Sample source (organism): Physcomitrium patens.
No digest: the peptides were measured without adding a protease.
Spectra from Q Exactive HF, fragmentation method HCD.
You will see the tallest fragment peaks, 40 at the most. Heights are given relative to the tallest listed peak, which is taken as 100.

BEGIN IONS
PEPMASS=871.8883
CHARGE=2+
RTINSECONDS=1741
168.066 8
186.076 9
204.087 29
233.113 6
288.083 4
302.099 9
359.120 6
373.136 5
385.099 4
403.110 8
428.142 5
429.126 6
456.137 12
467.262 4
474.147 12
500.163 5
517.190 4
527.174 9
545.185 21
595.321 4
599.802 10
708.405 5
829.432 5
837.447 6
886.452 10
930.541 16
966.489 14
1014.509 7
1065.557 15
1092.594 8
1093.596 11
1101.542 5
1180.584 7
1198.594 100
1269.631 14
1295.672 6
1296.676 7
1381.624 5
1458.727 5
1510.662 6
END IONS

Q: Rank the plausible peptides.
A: GDDDAAPSGAGPKIEEVD (very high)

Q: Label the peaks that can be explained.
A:
233.113: y2 +VD
829.432: y7
886.452: y8 +G
1014.509: y10 +GA
1101.542: y11 +S
1198.594: y12 +P
599.802: y12^2
1269.631: y13 +A
288.083: b3 +GDD
403.110: b4 +D
474.147: b5 +A
545.185: b6 +A
1381.624: b15
1510.662: b16 +E
1180.584: y12-18
385.099: b4-18
456.137: b5-18
527.174: b6-18
517.190: a6
302.099: int DDA
373.136: int DDAA